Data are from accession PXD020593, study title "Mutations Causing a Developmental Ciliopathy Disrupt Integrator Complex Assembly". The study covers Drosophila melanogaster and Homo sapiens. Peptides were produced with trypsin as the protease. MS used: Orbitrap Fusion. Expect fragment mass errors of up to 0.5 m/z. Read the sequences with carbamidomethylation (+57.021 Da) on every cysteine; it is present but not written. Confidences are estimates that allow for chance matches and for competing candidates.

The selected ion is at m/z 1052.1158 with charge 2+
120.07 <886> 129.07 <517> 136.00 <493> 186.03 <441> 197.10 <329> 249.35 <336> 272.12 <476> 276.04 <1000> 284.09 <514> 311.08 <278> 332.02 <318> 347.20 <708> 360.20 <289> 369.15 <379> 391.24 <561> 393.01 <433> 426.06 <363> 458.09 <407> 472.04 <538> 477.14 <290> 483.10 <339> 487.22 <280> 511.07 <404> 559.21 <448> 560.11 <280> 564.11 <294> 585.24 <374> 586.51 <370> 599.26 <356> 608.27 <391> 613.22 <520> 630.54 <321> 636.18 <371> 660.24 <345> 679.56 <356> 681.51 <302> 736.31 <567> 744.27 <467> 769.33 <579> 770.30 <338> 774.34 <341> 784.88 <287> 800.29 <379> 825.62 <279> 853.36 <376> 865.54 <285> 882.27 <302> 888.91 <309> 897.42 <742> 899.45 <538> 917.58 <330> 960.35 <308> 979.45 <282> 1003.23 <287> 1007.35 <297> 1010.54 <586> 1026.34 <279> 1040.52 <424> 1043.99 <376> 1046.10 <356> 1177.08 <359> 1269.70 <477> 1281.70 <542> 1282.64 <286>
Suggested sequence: LAFYDVLGTLIKPSTLVPR - 0.99
Theoretical neutral mass: 2102.2140 Da; Mass error: +1.5 ppm; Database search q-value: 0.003; Precursor neutral mass: 2102.217 Da
Labelled peaks: 120.07 (imm F), 136.00 (imm Y), 272.12 (y2), 332.02 (b3), 477.14 (b4-H2O), 585.24 (y5), 769.33 (y7), 770.30 (y7 13C), 897.42 (y8), 1010.54 (y9), 1281.70 (y12), 1282.64 (y12 13C)